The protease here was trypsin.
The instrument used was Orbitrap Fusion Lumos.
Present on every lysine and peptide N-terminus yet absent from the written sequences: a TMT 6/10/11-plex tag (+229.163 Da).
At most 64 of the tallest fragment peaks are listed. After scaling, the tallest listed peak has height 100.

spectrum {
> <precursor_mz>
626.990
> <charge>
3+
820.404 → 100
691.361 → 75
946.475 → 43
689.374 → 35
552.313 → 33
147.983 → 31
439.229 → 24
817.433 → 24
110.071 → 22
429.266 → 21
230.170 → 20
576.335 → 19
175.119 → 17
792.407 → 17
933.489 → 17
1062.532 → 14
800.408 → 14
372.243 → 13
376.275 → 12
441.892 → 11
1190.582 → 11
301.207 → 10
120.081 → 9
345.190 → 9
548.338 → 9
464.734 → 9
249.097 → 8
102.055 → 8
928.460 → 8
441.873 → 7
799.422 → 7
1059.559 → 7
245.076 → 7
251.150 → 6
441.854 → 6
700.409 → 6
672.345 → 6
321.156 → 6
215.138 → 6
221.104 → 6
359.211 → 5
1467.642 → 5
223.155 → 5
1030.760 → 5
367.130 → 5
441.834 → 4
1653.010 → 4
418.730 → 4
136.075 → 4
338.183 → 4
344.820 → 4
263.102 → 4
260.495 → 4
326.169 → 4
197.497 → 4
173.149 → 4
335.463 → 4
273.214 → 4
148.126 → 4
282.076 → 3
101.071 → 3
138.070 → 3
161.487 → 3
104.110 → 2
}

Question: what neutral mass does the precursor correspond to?
The value is 1877.948 Da, the product of (m/z − 1.00728) and 3.

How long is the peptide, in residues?
Residues: 14.

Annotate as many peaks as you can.
175.119: y(1) +R, 338.183: y(2) +Y, 439.229: y(3) +T, 552.313: y(4) +L, 689.374: y(5) +H, 345.190: y(5)++, 817.433: y(6) +Q, 946.475: y(7) +E, 1059.559: y(8) +I, 301.207: b(1) +A, 372.243: b(2) +A, 429.266: b(3) +G, 576.335: b(4) +F, 691.361: b(5) +D, 820.404: b(6) +E, 933.489: b(7) +I, 1062.532: b(8) +E, 1190.582: b(9) +Q, 321.156: y(2)-NH3, 672.345: y(5)-NH3, 799.422: y(6)-H2O, 800.408: y(6)-NH3, 928.460: y(7)-H2O, 464.734: y(7)-H2O++, 273.214: a(1), 548.338: a(4), 792.407: a(6), 215.138: int(LT), 223.155: int(HL-CO), 245.076: int(DE), 251.150: int(HL), 263.102: int(FD), 101.071: immonium Q, 102.055: immonium E, 110.071: immonium H, 120.081: immonium F, 136.075: immonium Y, 230.170: tag ion

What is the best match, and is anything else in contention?
  AAGFDEIEQHLTYR	firm

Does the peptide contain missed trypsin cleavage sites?
None were missed.